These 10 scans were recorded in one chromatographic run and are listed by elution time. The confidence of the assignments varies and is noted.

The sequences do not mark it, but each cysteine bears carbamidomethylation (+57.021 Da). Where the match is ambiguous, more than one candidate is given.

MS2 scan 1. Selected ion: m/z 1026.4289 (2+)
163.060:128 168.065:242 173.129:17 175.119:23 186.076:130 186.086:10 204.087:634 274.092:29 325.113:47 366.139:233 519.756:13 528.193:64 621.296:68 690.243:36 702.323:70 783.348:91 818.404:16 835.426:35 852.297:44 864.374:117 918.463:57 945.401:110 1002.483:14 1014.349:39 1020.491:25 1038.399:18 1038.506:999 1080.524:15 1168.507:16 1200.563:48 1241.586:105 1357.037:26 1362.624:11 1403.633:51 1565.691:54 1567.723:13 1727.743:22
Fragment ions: nothing assigned
Sequences that fit: unidentified
Observed mass: 2050.843 Da

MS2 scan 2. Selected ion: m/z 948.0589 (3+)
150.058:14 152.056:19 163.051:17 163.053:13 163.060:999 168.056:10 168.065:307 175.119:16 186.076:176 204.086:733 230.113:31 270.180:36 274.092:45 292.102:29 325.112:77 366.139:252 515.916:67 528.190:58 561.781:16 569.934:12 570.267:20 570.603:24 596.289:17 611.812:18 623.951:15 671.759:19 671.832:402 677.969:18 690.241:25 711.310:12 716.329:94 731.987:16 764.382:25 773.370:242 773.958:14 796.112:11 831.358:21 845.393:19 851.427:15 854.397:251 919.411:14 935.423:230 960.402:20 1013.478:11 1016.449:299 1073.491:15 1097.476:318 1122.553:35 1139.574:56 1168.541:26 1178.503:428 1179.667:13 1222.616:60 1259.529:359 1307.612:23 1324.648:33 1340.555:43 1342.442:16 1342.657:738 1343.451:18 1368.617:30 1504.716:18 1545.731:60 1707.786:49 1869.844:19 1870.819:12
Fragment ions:
175.119,y1
270.180,b3
764.382,b7
851.427,b8
168.065,ox HexNAc-2H2O
186.076,ox HexNAc-H2O
204.086,ox HexNAc
366.139,ox HexHexNAc
515.916,Y2^3
528.190,ox Hex2HexNAc
569.934,Y3^3
623.951,Y4^3
671.832,Y1^2
677.969,Y5^3
773.370,Y2^2
854.397,Y3^2
935.423,Y4^2
1016.449,Y5^2
1139.574,Y0
1342.657,Y1
1545.731,Y2
1707.786,Y3
1869.844,Y4
570.267,Y3^3+i
570.603,Y3^3+2i
Sequences that fit:
#1 LGVIEDHSNR with an N-glycan of about 1703 Da, composition not settled (90%)
Observed mass: 2841.155 Da

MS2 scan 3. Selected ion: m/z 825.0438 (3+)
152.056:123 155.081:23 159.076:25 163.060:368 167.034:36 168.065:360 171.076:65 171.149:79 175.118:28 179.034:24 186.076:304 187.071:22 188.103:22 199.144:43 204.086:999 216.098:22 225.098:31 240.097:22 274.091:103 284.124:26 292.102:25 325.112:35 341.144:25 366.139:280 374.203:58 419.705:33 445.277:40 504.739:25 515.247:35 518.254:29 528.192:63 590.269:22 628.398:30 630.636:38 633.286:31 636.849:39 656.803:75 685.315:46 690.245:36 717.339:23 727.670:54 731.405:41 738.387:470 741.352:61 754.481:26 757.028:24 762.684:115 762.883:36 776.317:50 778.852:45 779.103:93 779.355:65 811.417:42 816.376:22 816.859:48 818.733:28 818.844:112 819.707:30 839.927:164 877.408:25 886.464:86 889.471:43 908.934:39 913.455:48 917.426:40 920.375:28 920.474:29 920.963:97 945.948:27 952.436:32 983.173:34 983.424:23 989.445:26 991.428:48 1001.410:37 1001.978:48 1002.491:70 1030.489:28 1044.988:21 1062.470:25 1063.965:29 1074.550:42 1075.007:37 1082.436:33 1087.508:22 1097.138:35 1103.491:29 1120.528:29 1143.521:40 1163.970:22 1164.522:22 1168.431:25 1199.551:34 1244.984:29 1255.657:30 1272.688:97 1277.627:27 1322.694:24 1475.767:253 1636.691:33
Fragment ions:
445.277,y4
731.405,y7
889.471,y9
1074.550,y11
199.144,b2
171.149,a2
168.065,ox HexNAc-2H2O
186.076,ox HexNAc-H2O
204.086,ox HexNAc
366.139,ox HexHexNAc
528.192,ox Hex2HexNAc
636.849,Y0^2
738.387,Y1^2
811.417,Y1+Fuc^2
839.927,Y2^2
920.963,Y3^2
1001.978,Y4^2
1272.688,Y0
1475.767,Y1
159.076,int. GT
216.098,int. GTG
Sequences that fit:
#1 VVANGTGTQGQLK plus an N-glycan near 1200 Da; its composition is open (90%)
Observed mass: 2472.110 Da

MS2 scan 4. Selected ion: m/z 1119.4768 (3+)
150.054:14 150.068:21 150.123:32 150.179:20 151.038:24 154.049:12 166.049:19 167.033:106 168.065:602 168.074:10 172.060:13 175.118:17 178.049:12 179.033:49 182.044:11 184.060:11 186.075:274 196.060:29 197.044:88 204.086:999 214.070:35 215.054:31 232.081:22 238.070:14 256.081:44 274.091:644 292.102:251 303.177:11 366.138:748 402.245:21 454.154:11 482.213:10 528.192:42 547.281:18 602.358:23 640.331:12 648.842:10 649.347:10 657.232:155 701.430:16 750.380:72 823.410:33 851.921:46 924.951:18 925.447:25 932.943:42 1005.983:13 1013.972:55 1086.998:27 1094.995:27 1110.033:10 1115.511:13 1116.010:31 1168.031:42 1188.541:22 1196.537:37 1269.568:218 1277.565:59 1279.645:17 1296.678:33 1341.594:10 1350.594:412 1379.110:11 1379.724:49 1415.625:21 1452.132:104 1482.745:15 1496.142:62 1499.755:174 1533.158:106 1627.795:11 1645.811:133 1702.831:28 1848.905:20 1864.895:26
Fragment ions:
175.118,y1
303.177,y2
402.245,y3
602.358,y5
701.430,y6
482.213,b4
168.065,ox HexNAc-2H2O
186.075,ox HexNAc-H2O
204.086,ox HexNAc
274.091,ox NeuAc-H2O
292.102,ox NeuAc
366.138,ox HexHexNAc
528.192,ox Hex2HexNAc
648.842,Y0^2
657.232,ox HexHexNAcNeuAc
750.380,Y1^2
823.410,Y1+Fuc^2
851.921,Y2^2
924.951,Y2+Fuc^2
932.943,Y3^2
1013.972,Y4^2
1094.995,Y5^2
1296.678,Y0
1499.755,Y1
1645.811,Y1+Fuc
1702.831,Y2
1848.905,Y2+Fuc
1864.895,Y3
649.347,Y0^2+i
925.447,Y2+Fuc^2+i
Sequences that fit:
#1 WTGHN[Glycan:HexNAc4Hex5Fuc1NeuAc1]VTVVQR (90%)
Precursor mass error: +0.0 ppm
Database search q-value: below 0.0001
Observed mass: 3355.409 Da
Stretches of unproven order: W1-H4, T7-V8

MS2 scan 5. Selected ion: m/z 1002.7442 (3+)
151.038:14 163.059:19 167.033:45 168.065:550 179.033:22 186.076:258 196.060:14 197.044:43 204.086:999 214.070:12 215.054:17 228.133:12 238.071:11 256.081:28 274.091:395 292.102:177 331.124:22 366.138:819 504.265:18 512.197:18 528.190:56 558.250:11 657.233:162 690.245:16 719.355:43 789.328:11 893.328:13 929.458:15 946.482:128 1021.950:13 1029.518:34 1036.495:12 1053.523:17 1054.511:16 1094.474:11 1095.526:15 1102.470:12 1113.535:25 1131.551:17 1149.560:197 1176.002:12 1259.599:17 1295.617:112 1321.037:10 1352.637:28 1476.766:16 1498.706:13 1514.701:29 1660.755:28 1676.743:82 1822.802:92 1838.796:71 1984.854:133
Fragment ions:
504.265,y4
719.355,y6
228.133,b2
558.250,b5
168.065,ox HexNAc-2H2O
186.076,ox HexNAc-H2O
204.086,ox HexNAc
274.091,ox NeuAc-H2O
292.102,ox NeuAc
366.138,ox HexHexNAc
512.197,ox HexHexNAcFuc
528.190,ox Hex2HexNAc
657.233,ox HexHexNAcNeuAc
946.482,Y0
1149.560,Y1
1295.617,Y1+Fuc
1352.637,Y2
1498.706,Y2+Fuc
1514.701,Y3
1676.743,Y4
1838.796,Y5
331.124,int. SQD
Sequences that fit:
#1 N[Glycan:HexNAc4Hex5Fuc1NeuAc1]ISQDLEK (90%)
Precursor mass error: -0.3 ppm
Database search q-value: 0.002
Observed mass: 3005.211 Da
Stretches of unproven order: N1-I2, S3-Q4, L6-K8

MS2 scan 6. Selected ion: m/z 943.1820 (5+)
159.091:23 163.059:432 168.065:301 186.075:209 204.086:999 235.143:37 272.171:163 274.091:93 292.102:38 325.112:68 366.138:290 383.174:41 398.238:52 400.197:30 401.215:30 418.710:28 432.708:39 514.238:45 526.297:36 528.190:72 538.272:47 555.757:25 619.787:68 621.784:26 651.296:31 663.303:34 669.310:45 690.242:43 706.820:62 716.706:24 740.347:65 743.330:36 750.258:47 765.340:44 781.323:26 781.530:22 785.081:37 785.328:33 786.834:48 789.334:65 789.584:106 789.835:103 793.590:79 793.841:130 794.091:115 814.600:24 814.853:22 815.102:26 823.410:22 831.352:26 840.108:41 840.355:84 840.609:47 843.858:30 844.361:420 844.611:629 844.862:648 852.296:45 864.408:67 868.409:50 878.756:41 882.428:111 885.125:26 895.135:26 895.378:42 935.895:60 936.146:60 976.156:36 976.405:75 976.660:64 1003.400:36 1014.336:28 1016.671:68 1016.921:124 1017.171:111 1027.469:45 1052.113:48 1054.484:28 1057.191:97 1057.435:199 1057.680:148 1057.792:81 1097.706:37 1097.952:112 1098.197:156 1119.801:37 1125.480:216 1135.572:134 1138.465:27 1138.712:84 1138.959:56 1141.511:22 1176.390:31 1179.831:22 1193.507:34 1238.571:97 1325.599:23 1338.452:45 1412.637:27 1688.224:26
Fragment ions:
272.171,y2
401.215,y3
538.272,y4
669.310,y5
740.347,y6
868.409,y7
1054.484,y8
1141.511,y9
1238.571,y10
619.787,y10^2
1325.599,y11
663.303,y11^2
1412.637,y12
706.820,y12^2
786.834,y13^2
843.858,y14^2
400.197,b3
514.238,b4
651.296,b5
765.340,b6
383.174,b6^2
864.408,b7
432.708,b7^2
1027.469,b8
621.784,b10^2
743.330,b12^2
555.757,b9-18^2
235.143,a2
168.065,ox HexNAc-2H2O
186.075,ox HexNAc-H2O
204.086,ox HexNAc
366.138,ox HexHexNAc
528.190,ox Hex2HexNAc
793.590,Y0^4
844.361,Y1^4
895.135,Y2^4
976.156,Y4^4
1016.671,Y5^4
1057.792,Y0^3
1125.480,Y1^3
159.091,imm(W)
793.841,Y0^4+i
794.091,Y0^4+2i
844.611,Y1^4+i
844.862,Y1^4+2i
895.378,Y2^4+i
976.405,Y4^4+i
976.660,Y4^4+2i
1016.921,Y5^4+i
1017.171,Y5^4+2i
Sequences that fit:
#1 YVHNHNVYTNNENCSSPSWQAMHEPR plus an N-glycan near 1541 Da; its composition is open (90%)
Observed mass: 4710.874 Da

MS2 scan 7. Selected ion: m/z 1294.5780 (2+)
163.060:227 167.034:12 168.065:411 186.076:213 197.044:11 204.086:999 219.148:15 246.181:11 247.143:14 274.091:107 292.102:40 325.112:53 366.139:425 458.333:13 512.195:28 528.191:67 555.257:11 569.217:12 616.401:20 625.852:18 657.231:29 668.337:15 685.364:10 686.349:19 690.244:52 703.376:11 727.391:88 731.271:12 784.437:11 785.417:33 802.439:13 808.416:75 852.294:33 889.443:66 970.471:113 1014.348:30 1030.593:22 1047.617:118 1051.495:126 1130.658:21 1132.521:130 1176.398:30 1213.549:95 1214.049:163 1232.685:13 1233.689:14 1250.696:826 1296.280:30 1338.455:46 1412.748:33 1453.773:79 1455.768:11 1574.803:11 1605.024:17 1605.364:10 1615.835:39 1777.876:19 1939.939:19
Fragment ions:
246.181,y2
458.333,y4
616.401,y6
247.143,b2
703.376,b7
802.439,b8
685.364,b7-18
686.349,b7-17
784.437,b8-18
785.417,b8-17
219.148,a2
168.065,ox HexNAc-2H2O
186.076,ox HexNAc-H2O
204.086,ox HexNAc
366.139,ox HexHexNAc
528.191,ox Hex2HexNAc
625.852,Y1^2
727.391,Y2^2
808.416,Y3^2
889.443,Y4^2
970.471,Y5^2
1047.617,Y0
1250.696,Y1
1453.773,Y2
1615.835,Y3
1777.876,Y4
1939.939,Y5
Sequences that fit:
#1 VFANGTLVVK with an N-glycan of about 1541 Da, composition not settled (90%)
Observed mass: 2587.141 Da

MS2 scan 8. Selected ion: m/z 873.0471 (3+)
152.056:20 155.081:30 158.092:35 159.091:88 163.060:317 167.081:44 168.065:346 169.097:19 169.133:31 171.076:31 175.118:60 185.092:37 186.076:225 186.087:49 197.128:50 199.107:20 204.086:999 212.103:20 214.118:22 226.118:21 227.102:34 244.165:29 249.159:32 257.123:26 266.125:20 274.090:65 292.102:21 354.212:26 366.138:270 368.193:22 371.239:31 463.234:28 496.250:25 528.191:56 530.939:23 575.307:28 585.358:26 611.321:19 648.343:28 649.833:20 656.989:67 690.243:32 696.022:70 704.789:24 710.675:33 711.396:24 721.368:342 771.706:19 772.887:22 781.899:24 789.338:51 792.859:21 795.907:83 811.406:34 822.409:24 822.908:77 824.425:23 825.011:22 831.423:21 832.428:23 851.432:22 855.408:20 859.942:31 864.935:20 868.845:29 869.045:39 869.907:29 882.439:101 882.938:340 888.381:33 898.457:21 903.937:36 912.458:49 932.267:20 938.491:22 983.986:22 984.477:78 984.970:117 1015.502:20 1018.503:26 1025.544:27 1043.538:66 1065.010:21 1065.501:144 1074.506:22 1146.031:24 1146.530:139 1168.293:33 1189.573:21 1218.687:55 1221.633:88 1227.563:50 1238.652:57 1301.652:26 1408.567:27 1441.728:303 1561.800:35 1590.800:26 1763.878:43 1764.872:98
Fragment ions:
175.118,y1
371.239,y3
648.343,y5
811.406,y6
912.458,y7
1025.544,y8
214.118,b2
158.092,y1-17
354.212,y3-17
168.065,ox HexNAc-2H2O
186.076,ox HexNAc-H2O
204.086,ox HexNAc
366.138,ox HexHexNAc
528.191,ox Hex2HexNAc
656.989,Y4^3
721.368,Y1^2
822.908,Y2^2
903.937,Y3^2
984.970,Y4^2
1238.652,Y0
1441.728,Y1
169.133,int. PV-28
197.128,int. PV
Sequences that fit:
#1 VNITYNYPVR carrying about 1378 Da of N-glycan of unsettled composition (90%)
Observed mass: 2616.119 Da

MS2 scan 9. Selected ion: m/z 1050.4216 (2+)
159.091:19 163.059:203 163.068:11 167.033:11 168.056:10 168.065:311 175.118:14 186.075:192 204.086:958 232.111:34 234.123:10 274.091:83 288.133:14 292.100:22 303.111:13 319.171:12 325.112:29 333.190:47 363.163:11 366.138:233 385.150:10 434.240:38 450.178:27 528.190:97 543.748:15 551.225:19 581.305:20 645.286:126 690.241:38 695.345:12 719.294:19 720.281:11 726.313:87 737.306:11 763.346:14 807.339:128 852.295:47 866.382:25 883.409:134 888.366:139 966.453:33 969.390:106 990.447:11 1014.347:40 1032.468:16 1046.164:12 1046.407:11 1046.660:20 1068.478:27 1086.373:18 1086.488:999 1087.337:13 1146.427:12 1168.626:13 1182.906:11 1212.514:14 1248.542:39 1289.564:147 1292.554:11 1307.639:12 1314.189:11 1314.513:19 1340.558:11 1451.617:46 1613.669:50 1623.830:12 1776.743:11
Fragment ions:
333.190,y2
434.240,y3
581.305,y4
695.345,y5
303.111,b3
450.178,b4
551.225,b5
737.306,b6
719.294,b6-18
720.281,b6-17
168.065,ox HexNAc-2H2O
186.075,ox HexNAc-H2O
204.086,ox HexNAc
366.138,ox HexHexNAc
528.190,ox Hex2HexNAc
543.748,Y1^2
645.286,Y2^2
726.313,Y3^2
807.339,Y4^2
883.409,Y0
888.366,Y5^2
1086.488,Y1
1289.564,Y2
1451.617,Y3
1613.669,Y4
288.133,int. TW
363.163,int. NFT
159.091,imm(W)
Sequences that fit:
#1 GMNFTWK carrying about 1216 Da of N-glycan of unsettled composition (90%)
Observed mass: 2098.829 Da

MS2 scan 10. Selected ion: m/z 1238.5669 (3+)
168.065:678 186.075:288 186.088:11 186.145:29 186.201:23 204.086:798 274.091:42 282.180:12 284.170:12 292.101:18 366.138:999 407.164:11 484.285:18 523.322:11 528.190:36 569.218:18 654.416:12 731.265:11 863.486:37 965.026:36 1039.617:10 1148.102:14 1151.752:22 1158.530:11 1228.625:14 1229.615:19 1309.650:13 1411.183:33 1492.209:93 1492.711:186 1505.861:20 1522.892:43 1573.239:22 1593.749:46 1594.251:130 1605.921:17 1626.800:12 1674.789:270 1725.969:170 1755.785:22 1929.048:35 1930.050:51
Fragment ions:
284.170,y2
484.285,y4
654.416,b7
1039.617,b11
282.180,b3-18
523.322,b6-18
168.065,ox HexNAc-2H2O
186.075,ox HexNAc-H2O
204.086,ox HexNAc
366.138,ox HexHexNAc
528.190,ox Hex2HexNAc
863.486,Y1^2
965.026,Y2^2
1522.892,Y0
1725.969,Y1
1929.048,Y2
1930.050,Y2+i
Sequences that fit:
#1 VVTVAALGTNISIHK with an N-glycan of about 2191 Da, composition not settled (90%)
Observed mass: 3712.679 Da

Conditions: enzyme=trypsin. Spectra were acquired by HCD fragmentation.